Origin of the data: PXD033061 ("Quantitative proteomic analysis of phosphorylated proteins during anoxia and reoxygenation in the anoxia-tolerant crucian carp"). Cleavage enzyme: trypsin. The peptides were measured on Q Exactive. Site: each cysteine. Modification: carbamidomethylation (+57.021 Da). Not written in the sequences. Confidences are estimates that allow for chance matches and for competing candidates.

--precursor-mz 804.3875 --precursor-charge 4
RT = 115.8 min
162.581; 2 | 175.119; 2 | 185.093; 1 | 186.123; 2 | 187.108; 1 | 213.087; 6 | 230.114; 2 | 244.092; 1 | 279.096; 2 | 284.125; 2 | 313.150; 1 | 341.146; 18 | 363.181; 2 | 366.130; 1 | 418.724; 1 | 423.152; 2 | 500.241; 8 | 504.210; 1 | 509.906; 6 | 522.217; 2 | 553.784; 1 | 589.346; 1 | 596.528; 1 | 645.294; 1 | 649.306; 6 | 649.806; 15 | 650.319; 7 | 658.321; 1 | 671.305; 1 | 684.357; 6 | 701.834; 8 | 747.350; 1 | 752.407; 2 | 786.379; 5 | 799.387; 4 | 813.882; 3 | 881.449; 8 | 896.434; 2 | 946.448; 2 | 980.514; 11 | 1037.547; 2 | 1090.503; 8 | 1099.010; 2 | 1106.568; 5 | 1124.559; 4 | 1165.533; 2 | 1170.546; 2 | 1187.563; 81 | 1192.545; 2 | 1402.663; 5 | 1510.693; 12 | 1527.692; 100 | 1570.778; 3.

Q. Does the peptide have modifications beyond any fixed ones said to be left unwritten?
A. No, none.

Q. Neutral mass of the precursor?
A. The value is 3213.521 Da, the product of (m/z − 1.00728) and 4.

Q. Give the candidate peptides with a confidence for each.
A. IPHLQYEVGSYDVSVPDQPGSFDAIHGMR
Confidence: high, 99%

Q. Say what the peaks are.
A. y1 at 175.12; int(PD-CO) at 185.09; int(VS) at 187.11; int(PD) at 213.09; int(DQ) at 244.09; int(YD) at 279.10; int(PDQ) at 341.15; y3 at 363.18; int(SYD) at 366.13; int(GSYD) at 423.15; y4 at 500.24; int(PGSFD) at 504.21; y14³⁺ at 509.91; b10-H2O²⁺ at 553.78; b5 at 589.35; y12-H2O²⁺ at 649.31; y12-NH3²⁺ at 649.81; y12²⁺ at 658.32; y6 at 684.36; b12²⁺ at 701.83; b6 at 752.41; b14-NH3²⁺ at 786.38; y7 at 799.39; y15²⁺ at 813.88; b7 at 881.45; y8 at 946.45; b8 at 980.51; b9 at 1037.55; y10 at 1090.50; b10-H2O at 1106.57; b10 at 1124.56; y11-NH3 at 1170.55; y11 at 1187.56; b12 at 1402.66; y14-NH3 at 1510.69; y14 at 1527.69; b14-H2O at 1570.78

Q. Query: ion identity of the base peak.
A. The ion y14 gives the peak at m/z 1527.692; it corresponds to the last 14 residues (PDQPGSFDAIHGMR), charge 1+.

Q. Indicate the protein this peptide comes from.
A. LOW QUALITY PROTEIN: microtubule-associated protein 1B-like (LOC113043216, A0A6P6JFQ4, Carassius auratus), residues 986 to 1014; the same sequence is also encoded elsewhere (other genes: 1).

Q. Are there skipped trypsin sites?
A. No, none.

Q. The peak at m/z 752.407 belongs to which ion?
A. For m/z 752.407, the assignment is b6: the first 6 residues (IPHLQY), charge 1+.